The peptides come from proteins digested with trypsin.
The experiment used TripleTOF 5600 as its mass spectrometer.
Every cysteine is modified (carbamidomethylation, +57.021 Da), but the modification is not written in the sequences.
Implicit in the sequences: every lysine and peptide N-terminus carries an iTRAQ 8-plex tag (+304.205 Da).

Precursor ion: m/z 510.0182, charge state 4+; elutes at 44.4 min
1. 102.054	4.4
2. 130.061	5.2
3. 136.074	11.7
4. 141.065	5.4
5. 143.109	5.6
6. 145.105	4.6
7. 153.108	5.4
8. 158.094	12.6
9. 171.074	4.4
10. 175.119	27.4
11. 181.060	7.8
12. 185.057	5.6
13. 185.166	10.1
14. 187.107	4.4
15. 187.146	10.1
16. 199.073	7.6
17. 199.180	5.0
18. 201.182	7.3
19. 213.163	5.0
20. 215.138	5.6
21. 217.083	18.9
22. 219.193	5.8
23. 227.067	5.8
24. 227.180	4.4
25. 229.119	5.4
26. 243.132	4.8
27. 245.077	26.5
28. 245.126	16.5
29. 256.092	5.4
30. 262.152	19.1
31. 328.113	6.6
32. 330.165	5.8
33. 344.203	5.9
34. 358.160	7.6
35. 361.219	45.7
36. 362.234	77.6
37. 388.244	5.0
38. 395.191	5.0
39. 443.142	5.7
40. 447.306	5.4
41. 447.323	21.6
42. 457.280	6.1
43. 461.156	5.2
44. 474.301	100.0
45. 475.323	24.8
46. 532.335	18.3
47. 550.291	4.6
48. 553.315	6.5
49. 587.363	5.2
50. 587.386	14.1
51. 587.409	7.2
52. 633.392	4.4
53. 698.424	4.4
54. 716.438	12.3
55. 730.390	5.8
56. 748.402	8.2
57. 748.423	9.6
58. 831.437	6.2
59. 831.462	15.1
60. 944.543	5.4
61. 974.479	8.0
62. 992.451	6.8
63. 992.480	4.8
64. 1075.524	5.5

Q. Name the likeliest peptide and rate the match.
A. GLGTDEDTLDEILVSR, 99%

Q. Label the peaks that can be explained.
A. 474.301 -> y4 | 362.234 -> b1 | 361.219 -> y3 | 175.119 -> y1 | 245.077 -> internal DE | 475.323 -> b2 | 447.323 -> a2 | 262.152 -> y2 | 217.083 -> internal TD | 532.335 -> b3 | 245.126 -> y2-NH3 | 831.462 -> y7 | 587.386 -> y5 | 158.094 -> y1-NH3 | 716.438 -> y6 | 187.146 -> internal TL-CO | 748.423 -> b5 | 974.479 -> b7-H2O | 199.073 -> internal TD-H2O | 358.160 -> internal LDE | 457.280 -> y4-NH3 | 227.067 -> internal DE-H2O | 330.165 -> internal DTL | 730.390 -> b5-H2O | 215.138 -> internal TL | 1075.524 -> b8-H2O | 944.543 -> y8 | 229.119 -> internal LD | 992.480 -> b7 | 243.132 -> internal EI | 633.392 -> b4 | 187.107 -> internal VS | 102.054 -> immonium E | 698.424 -> y6-H2O

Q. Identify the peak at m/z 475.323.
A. The peak at m/z 475.323 is the ion b2, which here means the first 2 residues (GL), charge 1+.